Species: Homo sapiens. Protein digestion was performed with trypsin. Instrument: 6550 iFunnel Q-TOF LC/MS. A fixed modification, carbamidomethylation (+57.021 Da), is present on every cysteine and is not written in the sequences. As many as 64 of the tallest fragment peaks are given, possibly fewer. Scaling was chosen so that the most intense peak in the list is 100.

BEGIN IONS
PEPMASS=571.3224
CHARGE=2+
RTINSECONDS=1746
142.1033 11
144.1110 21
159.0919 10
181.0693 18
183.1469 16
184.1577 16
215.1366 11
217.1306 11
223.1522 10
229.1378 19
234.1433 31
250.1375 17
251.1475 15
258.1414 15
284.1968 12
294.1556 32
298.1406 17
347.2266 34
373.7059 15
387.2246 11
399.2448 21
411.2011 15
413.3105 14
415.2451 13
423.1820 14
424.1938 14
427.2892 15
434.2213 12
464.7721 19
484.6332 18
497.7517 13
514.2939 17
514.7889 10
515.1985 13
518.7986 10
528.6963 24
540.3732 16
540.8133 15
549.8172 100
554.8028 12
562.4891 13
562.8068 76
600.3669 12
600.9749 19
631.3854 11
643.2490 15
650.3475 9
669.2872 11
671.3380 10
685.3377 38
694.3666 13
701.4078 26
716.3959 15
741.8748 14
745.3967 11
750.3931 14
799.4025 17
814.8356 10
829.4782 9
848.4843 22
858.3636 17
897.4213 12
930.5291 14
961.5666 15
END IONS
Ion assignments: 234.14 y2, 347.23 y3, 600.37 y6, 701.41 y7, 848.48 y8, 961.57 y9, 181.07 b1, 294.16 b2, 562.81 parent-NH3 2+
Putative peptide: [+43.0058]-HLFTGPVLSK, 90%
Chemical formula: C53H84N14O14
Calculated monoisotopic mass: 1140.6291 Da
Intensity explained: 23%
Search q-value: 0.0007